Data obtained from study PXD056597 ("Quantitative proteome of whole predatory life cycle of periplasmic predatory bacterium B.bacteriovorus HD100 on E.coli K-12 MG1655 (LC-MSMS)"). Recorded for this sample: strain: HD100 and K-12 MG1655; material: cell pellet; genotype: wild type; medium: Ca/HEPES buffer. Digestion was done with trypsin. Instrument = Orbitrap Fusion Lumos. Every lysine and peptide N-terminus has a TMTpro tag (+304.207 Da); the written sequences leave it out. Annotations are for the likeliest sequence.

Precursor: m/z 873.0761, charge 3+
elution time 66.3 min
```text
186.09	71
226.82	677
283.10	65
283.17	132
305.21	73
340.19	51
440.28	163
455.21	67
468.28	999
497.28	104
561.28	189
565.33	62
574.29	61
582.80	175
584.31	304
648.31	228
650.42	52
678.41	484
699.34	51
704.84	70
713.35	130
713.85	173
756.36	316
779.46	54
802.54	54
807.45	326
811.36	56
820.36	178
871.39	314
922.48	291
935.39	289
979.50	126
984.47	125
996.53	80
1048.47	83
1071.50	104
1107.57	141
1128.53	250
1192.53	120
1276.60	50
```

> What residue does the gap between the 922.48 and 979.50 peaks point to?
The separation is 57.02, consistent with glycine (G) at residue mass 57.02.

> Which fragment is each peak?
y5 = 561.28, y6 +S = 648.31, y8 +GD = 820.36, y9 +D = 935.39, y10 +I = 1048.47, y12 +GS = 1192.53, b1 +Y = 468.28, b2 +P = 565.33, b3 +L = 678.41, b4 +E = 807.45, b5 +D = 922.48, b6 +G = 979.50, b7 +Q = 1107.57, y5-64 = 497.28, y6-64 = 584.31, y7-64 = 699.34, y8-64 = 756.36, y9-64 = 871.39, y10-64 = 984.47, y11-64 = 1071.50, y12-64 = 1128.53, a1 = 440.28, a3 = 650.42, a4 = 779.46, internal GQ = 186.09, internal PLE = 340.19, internal PLED = 455.21, whole tag = 305.21

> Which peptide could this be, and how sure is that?
YPLEDGQGNFGSIDGDSPAAM(+15.99)R
Probability: 99%

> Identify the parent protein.
DNA gyrase subunit A (gyrA, Q6MRR7), residues 102 to 123.